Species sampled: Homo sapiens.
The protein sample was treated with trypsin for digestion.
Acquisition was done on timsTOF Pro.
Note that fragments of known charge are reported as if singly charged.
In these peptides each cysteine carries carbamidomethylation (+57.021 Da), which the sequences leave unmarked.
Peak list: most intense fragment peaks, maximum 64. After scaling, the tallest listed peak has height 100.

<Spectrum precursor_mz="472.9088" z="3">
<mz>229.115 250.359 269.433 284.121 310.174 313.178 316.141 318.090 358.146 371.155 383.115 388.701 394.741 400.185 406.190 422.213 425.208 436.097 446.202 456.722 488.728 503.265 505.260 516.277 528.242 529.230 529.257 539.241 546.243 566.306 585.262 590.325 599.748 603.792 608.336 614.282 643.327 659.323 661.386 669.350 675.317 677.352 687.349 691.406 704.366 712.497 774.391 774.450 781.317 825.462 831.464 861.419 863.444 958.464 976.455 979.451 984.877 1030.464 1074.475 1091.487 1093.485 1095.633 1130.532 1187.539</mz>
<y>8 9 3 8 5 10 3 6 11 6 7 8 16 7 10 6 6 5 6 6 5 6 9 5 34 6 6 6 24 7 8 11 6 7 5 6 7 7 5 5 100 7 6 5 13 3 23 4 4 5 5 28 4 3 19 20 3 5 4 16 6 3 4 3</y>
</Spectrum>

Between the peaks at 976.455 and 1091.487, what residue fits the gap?
Gap of 115.032 observed, consistent with residue mass 115.027 for aspartate (D).

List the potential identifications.
* IVLDN(+0.98)SVFSEHR - 0.99

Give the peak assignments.
- 528.24: y4
- 675.32: y5
- 774.39: y6
- 861.42: y7
- 976.46: y8
- 488.73: y8^2+
- 1091.49: y9
- 546.24: y9^2+
- 643.33: b6
- 422.21: y7-H2O^2+
- 1187.54: y10-NH3

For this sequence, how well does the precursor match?
Theoretical m/z = 472.9088, thus error = +0.1 ppm.

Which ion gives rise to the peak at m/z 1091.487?
At m/z 1091.487: y9, corresponding to the last 9 residues (DNSVFSEHR), charge 1+.

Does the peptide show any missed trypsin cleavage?
Missed cleavages: none.